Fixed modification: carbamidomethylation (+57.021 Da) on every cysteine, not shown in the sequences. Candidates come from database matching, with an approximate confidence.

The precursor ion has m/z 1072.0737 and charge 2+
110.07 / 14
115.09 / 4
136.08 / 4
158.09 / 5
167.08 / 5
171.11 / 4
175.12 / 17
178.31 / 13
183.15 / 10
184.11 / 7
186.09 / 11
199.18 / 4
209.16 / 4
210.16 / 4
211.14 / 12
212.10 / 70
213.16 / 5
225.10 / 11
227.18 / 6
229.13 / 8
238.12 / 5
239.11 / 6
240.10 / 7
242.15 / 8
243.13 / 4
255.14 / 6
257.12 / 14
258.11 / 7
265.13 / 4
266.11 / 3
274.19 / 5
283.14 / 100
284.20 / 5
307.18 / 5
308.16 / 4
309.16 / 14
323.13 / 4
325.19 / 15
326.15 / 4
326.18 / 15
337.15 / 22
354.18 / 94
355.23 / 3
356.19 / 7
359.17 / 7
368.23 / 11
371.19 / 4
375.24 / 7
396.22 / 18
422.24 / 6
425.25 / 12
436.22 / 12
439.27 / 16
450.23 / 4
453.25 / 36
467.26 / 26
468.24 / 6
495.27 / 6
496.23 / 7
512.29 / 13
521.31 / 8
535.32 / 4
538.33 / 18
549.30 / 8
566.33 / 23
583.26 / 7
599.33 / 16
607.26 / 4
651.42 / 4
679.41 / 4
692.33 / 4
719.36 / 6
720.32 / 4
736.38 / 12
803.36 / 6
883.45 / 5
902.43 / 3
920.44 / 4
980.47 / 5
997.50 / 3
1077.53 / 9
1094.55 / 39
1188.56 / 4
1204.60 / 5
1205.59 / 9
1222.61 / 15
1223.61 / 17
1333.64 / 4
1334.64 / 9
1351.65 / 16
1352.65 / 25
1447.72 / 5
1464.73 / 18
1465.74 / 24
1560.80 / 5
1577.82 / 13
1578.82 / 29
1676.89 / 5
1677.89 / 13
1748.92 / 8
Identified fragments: {"175.12": "y1 +R", "274.19": "y2 +V", "375.24": "y3 +T", "512.29": "y4 +H", "599.33": "y5 +S", "736.38": "y6 +H", "883.45": "y7 +F", "997.50": "y8 +N", "1094.55": "y9 +P", "1222.61": "y10 +Q", "1351.65": "y11 +E", "1464.73": "y12 +L", "1577.82": "y13 +L", "1676.89": "y14 +V", "211.14": "b2 +IP", "325.19": "b3 +N", "396.22": "b4 +A", "467.26": "b5 +A", "566.33": "b6 +V", "679.41": "b7 +L", "158.09": "y1-NH3", "495.27": "y4-NH3", "719.36": "y6-NH3", "980.47": "y8-NH3", "1077.53": "y9-NH3", "1204.60": "y10-H2O", "1205.59": "y10-NH3", "1333.64": "y11-H2O", "1447.72": "y12-NH3", "1560.80": "y13-NH3", "307.18": "b3-H2O", "308.16": "b3-NH3", "450.23": "b5-NH3", "549.30": "b6-NH3", "183.15": "a2", "368.23": "a4", "439.27": "a5", "538.33": "a6", "651.42": "a7", "242.15": "int. AAV", "257.12": "int. NAA", "283.14": "int. PNA", "284.20": "int. AVL", "326.15": "int. SHT", "354.18": "int. PNAA", "355.23": "int. AAVL", "356.19": "int. NAAV", "359.17": "int. PNF", "371.19": "int. LEQ", "453.25": "int. PNAAV", "496.23": "int. PNFH", "583.26": "int. PNFHS", "720.32": "int. PNFHSH", "110.07": "Imm-H", "1223.61": "y10 isotope", "1352.65": "y11 isotope", "1465.74": "y12 isotope"}
Peptide: IPNAAVLLEQPNFHSHTVR - near certain, 99%
Modified residues: none; Chemical formula: C96H151N29O27; Monoisotopic mass: 2142.1334 Da; Precursor mass error: -0.3 ppm; Share of listed intensity explained: 67%; Neutral mass: 2142.133 Da

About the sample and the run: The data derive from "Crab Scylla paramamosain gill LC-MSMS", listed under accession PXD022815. The sample analysed here came from Scylla paramamosain. Protein digestion was performed with trypsin. Instrument = Orbitrap Fusion Lumos; fragmentation = HCD.